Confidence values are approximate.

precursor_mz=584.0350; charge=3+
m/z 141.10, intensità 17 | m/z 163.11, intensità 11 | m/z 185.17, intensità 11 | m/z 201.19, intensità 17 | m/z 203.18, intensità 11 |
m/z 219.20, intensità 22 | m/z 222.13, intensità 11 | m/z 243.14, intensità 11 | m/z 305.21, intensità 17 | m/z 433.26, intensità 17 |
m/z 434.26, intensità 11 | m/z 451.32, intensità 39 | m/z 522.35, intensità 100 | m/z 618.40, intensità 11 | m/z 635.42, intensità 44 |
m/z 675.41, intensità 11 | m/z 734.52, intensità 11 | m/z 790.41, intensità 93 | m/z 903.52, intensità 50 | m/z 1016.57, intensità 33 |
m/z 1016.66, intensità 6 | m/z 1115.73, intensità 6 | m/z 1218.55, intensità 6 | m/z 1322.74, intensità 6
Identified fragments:
451.32,y1 +K[iTRAQ8plex]
522.35,y2 +A
734.52,y4 +VL
433.26,b1 +[iTRAQ8plex]-Q
675.41,b3 +LE
790.41,b4 +D
903.52,b5 +I
1016.57,b6 +L
First choice: [iTRAQ8plex]-QLEDILVLAK[iTRAQ8plex]
ID confidence: secure
Mods: an iTRAQ 8-plex tag on the N-terminus and an iTRAQ 8-plex tag on K10; Bonds covered: 7 of 9; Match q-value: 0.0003; From protein: Microtubule-actin cross-linking factor 1, isoforms 6/7 (MACF1, O94854); Protein positions: 1574-1583; Organism: Homo sapiens; Order not shown by the fragments: L2-E3, V7-L8

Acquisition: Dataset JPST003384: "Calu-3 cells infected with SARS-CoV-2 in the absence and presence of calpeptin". Organism of origin: Homo sapiens. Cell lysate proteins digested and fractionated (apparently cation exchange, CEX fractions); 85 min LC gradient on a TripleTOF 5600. The sample: strain: Calu-3; material: cells. Protease for the digest: trypsin. Tandem mass spectra were obtained on TripleTOF 5600.